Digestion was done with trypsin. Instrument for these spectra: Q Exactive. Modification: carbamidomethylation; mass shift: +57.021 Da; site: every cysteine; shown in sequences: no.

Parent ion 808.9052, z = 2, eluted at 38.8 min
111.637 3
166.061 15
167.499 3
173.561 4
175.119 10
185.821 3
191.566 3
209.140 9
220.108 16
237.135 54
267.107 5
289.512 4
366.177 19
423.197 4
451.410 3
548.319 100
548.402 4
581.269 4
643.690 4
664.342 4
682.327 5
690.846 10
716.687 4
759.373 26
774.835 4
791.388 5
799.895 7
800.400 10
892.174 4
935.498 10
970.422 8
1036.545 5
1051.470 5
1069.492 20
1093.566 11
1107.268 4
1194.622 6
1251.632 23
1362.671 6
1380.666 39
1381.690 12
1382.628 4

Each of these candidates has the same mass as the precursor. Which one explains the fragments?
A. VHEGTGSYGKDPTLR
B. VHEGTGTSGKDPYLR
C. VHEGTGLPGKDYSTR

B, peptide VHEGTGTSGKDPYLR. b and y ions that find a matching peak: 12 for A, 15 for B and 12 for C.

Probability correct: 99%
Labelled peaks: 175.119 (y1 +R); 548.319 (y4 +PYL); 935.498 (y8); 1036.545 (y9 +T); 1093.566 (y10 +G); 1194.622 (y11 +T); 1251.632 (y12 +G); 1380.666 (y13 +E); 690.846 (y13++); 759.373 (y14++ +H); 237.135 (b2 +VH); 366.177 (b3 +E); 423.197 (b4 +G); 581.269 (b6 +TG); 1069.492 (b11); 1362.671 (y13-H2O); 1051.470 (b11-H2O); 209.140 (a2); 799.895 (precursor-H2O++); 800.400 (precursor-NH3++); 267.107 (internal HE)